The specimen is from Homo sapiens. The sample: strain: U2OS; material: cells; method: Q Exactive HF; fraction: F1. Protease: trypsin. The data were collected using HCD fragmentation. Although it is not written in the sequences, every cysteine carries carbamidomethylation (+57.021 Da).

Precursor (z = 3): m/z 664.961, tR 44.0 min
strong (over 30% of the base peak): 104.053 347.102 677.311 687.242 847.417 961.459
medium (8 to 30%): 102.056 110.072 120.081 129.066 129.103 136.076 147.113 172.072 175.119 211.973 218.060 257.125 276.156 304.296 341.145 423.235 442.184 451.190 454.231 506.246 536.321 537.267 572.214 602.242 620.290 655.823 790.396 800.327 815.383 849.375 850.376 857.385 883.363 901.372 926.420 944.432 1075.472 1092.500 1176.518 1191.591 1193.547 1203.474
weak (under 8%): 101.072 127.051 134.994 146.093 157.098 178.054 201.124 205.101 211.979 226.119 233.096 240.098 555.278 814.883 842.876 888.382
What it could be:
#1 CGEPQDLTMNGLGNTEEK (0.99)
Mods: only the fixed ones | Elemental formula: C79H129N23O33S2 | Calculated monoisotopic mass: 1991.8565 Da | Share of listed intensity explained: 68% | Cleavages seen: 14 of 17 | Source protein: Zinc finger and BTB domain-containing protein 1 (ZBTB1, Q9Y2K1) | Taxon: Homo sapiens | Stretches of unproven order: C1-G2, P4-Q5, T15-E16
Peak identities:
101.07  immonium Q
102.06  immonium E
104.05  immonium M
129.10  y1-H2O+
147.11  y1+
172.07  int NG
205.10  int TM-CO
218.06  b2+
226.12  int PQ
233.10  int TM
276.16  y2+
341.15  int PQD
347.10  b3+
454.23  int PQDL
506.25  y4+
555.28  int PQDLT
572.21  b5+
620.29  y5+
677.31  y6+
687.24  b6+
790.40  y7+
800.33  b7+
814.88  y15-H2O++
815.38  y15-NH3++
847.42  y8+
883.36  b8-H2O+
901.37  b8+
944.43  y9-NH3+
961.46  y9+
1075.47  y10-NH3+
1092.50  y10+
1176.52  y11-NH3+
1193.55  y11+
1203.47  b11+